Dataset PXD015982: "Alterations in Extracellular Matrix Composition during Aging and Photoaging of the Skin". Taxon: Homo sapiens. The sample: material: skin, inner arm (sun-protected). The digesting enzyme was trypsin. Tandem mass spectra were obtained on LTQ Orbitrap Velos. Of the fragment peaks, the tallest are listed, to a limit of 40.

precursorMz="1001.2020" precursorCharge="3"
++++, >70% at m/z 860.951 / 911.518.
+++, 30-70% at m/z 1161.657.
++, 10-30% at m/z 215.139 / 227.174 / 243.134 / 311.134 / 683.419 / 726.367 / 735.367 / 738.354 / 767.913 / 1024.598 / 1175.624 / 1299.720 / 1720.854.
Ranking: {"LLEAQVATGGIIDPTSHHHLPMPVAIQR": "60%"}
Fragment matches:
215.14,int LE-CO
227.17,b2
243.13,int LE
683.42,y6
860.95,y15^2+
911.52,y8
1024.60,y9
1161.66,y10